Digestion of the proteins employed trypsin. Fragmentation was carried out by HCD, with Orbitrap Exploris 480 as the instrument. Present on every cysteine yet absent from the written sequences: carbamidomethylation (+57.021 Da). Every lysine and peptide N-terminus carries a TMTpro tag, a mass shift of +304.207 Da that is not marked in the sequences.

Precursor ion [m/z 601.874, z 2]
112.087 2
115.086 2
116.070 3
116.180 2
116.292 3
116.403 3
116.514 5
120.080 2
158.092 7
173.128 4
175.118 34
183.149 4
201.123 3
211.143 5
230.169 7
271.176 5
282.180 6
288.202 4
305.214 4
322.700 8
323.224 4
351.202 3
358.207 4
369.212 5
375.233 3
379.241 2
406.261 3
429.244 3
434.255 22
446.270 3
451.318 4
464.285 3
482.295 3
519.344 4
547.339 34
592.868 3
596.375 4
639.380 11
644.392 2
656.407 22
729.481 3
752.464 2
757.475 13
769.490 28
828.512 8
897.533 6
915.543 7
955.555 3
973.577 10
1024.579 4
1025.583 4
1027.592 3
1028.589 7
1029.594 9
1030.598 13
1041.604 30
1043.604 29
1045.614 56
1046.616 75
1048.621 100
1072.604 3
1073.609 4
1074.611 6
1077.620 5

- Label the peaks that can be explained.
  112.087 (immonium R-NH3), 158.092 (y(1)-NH3), 175.118 (y(1)), 271.176 (y(2)-NH3), 282.180 (PLA internal), 288.202 (y(2)), 305.214 (intact tag), 358.207 (y(3)-NH3), 369.212 (PLAS internal), 375.233 (y(3)), 406.261 (a(1)), 429.244 (y(4)-NH3), 434.255 (b(1)), 446.270 (y(4)), 482.295 (PLASL internal), 519.344 (a(2)), 547.339 (b(2)), 592.868 (prec-H2O++), 639.380 (y(6)-NH3), 644.392 (b(3)), 656.407 (y(6)), 729.481 (a(4)), 752.464 (y(7)-NH3), 757.475 (b(4)), 769.490 (y(7)), 828.512 (b(5)), 897.533 (b(6)-H2O), 915.543 (b(6))

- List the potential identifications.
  {"EIPLASLR": "99%"}